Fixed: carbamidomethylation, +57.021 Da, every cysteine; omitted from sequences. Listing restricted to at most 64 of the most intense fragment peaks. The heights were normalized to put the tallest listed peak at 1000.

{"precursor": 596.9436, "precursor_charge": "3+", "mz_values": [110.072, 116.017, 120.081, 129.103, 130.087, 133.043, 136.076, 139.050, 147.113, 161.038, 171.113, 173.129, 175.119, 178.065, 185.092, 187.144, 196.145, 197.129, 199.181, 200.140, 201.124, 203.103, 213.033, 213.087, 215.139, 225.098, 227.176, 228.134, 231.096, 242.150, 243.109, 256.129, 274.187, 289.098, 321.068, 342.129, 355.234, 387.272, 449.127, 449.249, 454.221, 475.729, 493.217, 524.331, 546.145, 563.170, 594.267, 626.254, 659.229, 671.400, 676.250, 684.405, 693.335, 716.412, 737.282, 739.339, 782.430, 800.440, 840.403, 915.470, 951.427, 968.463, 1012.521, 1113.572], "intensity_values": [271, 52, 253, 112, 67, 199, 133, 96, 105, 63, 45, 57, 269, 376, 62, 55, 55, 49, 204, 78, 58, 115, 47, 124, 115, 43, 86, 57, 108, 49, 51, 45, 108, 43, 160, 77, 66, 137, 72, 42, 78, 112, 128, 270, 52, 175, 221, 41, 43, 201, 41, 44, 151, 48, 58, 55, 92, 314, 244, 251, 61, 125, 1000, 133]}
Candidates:
#1 CCQNLTPDEFHLVR 99%
Chemical formula: C75H117N23O24S2
Monoisotopic mass: 1787.8083 Da
Intensity explained: 60%
Backbone bonds with an ion: 12 of 13
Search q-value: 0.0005
Observed mass: 1787.809 Da
Peptide ends: one end was not made by the enzyme
Fragment matches: 1012.521 [y8] | 800.440 [y6] | 110.072 [immonium H] | 524.331 [y4] | 175.119 [y1] | 120.081 [immonium F] | 915.470 [y7] | 671.400 [y5] | 133.043 [a1] | 563.170 [b4] | 321.068 [b2] | 387.272 [y3] | 1113.572 [y9] | 213.087 [internal PD] | 215.139 [internal LT] | 274.187 [y2] | 782.430 [y6-18] | 200.140 [internal NL-28] | 342.129 [internal PDE] | 449.127 [b3] | 185.092 [internal PD-28] | 228.134 [internal NL] | 739.339 [internal PDEFHL] | 187.144 [internal LT-28] | 546.145 [b4-17] | 243.109 [internal QN] | 197.129 [internal LT-18] | 289.098 [internal CQ] | 659.229 [b5-17] | 676.250 [b5] | 626.254 [internal PDEFH]

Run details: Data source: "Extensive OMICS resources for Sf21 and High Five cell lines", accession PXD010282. Species listed for the study: Spodoptera frugiperda and Trichoplusia ni. Sample conditions: strain: Sf21; material: cells; extract: tryptic peptides, high pH reversed-phase prefractionated; method: MaxQuant Andromeda peak list, HCD FTMS. Digested with trypsin. Note that fragments of known charge are reported as if singly charged.